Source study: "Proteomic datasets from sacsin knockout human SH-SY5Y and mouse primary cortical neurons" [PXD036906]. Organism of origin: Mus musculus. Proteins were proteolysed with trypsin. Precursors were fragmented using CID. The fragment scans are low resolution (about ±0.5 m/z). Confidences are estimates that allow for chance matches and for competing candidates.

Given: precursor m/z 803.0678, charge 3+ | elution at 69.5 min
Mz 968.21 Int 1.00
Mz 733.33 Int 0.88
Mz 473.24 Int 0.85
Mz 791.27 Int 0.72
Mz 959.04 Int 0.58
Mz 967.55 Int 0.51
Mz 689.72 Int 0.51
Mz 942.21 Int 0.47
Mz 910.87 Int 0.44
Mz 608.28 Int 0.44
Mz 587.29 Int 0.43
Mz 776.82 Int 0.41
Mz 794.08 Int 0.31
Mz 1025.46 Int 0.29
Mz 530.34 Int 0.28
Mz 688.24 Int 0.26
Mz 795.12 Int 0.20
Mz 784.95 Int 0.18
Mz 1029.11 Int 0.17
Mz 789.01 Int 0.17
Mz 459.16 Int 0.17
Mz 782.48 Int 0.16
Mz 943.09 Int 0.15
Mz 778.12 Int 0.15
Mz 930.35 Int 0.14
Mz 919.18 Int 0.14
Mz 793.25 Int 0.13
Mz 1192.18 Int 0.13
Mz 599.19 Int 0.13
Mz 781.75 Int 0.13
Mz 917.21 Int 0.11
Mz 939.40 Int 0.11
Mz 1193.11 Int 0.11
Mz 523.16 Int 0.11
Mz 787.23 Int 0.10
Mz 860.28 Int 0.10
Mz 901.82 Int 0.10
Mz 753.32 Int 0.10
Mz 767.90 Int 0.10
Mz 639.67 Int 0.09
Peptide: GWNDPPQFSYGLQTQTGGPK[+229.1629], 0.99
PTMs: a TMT 6/10/11-plex tag on K20 | Calculated monoisotopic mass: 2406.1807 Da | Precursor mass error: +0.4 ppm | Share of listed intensity explained: 63% | Protein: Steroid receptor RNA activator 1 (Sra1, Q80VJ2) | Position in protein: 14-33 | Organism: Mus musculus | Measured neutral mass: 2406.182 Da
Ions assigned:
473.24: y2
530.34: y3
587.29: y4
688.24: y5
917.21: y7
459.16: y7++
523.16: y8++
608.28: y10++
689.72: y11++
733.33: y12++
919.18: y15++
1025.46: y17++
942.21: b8
860.28: b15++
910.87: b16++
939.40: b17++
778.12: b7-NH3
787.23: b14-H2O++
901.82: b16-H2O++
930.35: b17-H2O++
959.04: b18-H2O++ or y16-H2O++
967.55: b18++ or y16++
943.09: b8 iso1